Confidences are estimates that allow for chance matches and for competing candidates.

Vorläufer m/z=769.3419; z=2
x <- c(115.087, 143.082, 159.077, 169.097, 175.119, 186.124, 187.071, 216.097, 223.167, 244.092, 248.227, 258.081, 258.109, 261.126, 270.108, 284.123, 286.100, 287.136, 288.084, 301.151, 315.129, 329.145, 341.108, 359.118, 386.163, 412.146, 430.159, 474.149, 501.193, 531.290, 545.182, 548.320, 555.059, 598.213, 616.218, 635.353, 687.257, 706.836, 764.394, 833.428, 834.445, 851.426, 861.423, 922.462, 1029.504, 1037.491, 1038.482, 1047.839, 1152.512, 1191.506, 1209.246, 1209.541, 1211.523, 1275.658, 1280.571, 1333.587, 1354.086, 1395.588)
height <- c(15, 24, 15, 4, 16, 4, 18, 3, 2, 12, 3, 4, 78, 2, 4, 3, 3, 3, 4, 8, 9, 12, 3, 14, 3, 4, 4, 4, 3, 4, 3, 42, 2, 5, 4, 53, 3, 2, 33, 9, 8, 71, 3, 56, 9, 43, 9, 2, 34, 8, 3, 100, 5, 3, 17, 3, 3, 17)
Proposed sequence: AADAGDDASESPYIR
P(correct): 99%
PTMs: none | Chemical formula: C63H96N18O27 | Precursor error: +0.0 ppm | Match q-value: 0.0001 | Taxon: Verticillium dahliae | Precursor neutral mass: 1536.669 Da
Ion assignments:
115.087,a2
143.082,b2
159.077,int. AS
175.119,y1
187.071,int. AD
244.092,int. DAG
258.109,b3
261.126,int. PY
288.084,int. GDD
301.151,a4
315.129,int. ADAG
329.145,b4
359.118,int. DAGD
386.163,b5
501.193,b6
531.290,y4-NH3
548.320,y4
598.213,b7-H2O
616.218,b7
635.353,y5
687.257,b8
764.394,y6
851.426,y7
922.462,y8
1037.491,y9
1152.512,y10
1209.541,y11
1280.571,y12
1395.588,y13

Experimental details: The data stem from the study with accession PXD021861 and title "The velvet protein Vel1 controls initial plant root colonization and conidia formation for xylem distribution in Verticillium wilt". Sampled organism(s): Verticillium dahliae JR2. Sample details: strain: JR2; material: mycelium; medium: potato dextrose medium; time: 72 h growth; extract: GFP-Trap affinity pull-down. Cleavage enzyme: trypsin. For these measurements the instrument was Q Exactive HF. Fragment peaks have been charge-reduced to 1+ wherever their charge could be determined.